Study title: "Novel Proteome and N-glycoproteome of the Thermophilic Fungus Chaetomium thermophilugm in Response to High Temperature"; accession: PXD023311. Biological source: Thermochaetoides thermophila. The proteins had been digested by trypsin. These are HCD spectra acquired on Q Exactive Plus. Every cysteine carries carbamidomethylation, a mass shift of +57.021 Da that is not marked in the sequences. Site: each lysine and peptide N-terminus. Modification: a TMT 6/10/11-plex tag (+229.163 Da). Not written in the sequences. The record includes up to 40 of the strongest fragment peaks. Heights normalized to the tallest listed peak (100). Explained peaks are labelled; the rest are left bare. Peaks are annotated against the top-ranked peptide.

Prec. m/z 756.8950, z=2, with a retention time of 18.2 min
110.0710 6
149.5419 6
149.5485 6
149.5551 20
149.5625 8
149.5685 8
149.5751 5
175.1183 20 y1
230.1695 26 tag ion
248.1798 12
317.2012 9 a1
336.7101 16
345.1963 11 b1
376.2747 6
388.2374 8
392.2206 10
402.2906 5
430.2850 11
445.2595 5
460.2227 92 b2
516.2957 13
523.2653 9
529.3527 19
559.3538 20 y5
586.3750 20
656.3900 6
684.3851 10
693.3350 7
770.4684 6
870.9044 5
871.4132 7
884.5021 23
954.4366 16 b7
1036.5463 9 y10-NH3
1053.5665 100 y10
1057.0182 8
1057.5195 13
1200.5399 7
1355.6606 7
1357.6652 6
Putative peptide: DDPPANDILSAR, probable
Mods: only the fixed ones
Elemental formula: C61[13C]4H106N17[15N]O23
Calculated monoisotopic mass: 1511.7783 Da
Precursor error: -1.9 ppm
Bond coverage: 4 of 11
Protein: Zn(2)-C6 fungal-type domain-containing protein (CTHT_0050850, G0SD53)
Taxon: Chaetomium thermophilum
Residues whose order the peaks leave open: P3-D7, I8-A11